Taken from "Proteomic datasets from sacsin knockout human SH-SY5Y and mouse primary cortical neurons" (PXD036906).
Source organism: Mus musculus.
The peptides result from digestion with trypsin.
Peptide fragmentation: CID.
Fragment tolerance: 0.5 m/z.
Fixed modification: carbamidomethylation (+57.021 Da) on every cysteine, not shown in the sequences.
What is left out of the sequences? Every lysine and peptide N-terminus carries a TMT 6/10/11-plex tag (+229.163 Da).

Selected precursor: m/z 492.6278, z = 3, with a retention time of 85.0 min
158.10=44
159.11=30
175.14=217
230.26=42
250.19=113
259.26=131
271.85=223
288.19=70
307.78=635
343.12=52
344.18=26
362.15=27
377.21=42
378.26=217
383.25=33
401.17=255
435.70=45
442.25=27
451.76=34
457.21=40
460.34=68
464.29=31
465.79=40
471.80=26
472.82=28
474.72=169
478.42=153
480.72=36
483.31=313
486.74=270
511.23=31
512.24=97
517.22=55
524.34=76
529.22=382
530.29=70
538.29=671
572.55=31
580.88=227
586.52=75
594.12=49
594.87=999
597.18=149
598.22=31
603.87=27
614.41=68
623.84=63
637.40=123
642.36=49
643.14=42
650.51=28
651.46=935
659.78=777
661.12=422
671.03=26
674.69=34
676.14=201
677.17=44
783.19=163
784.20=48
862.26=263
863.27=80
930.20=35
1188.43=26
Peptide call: LRDWFQLLR
Est. probability: 99%
Elemental formula: C67[13C]4H111N18[15N]O15
Theoretical neutral mass: 1474.8612 Da
Neutral mass: 1474.862 Da
Residues whose order the peaks leave open: none
Ions assigned:
y1 +R	175.14
y2 +L	288.19
y3 +L	401.17
y4 +Q	529.22
y5 +F	676.14
y6 +W	862.26
b1 +L	343.12
b2++ +R	250.19
b3 +D	614.41
b3++	307.78
b5++ +WF	474.72
b6++ +Q	538.29
b7 +L	1188.43
b7++	594.87
b8++ +L	651.46
y3-H2O	383.25
y4-NH3	512.24
b3-NH3	597.18
parent-H2O+++	486.74
y4 isotope	530.29
b3-NH3 isotope	598.22
y5 isotope	677.17
y6 isotope	863.27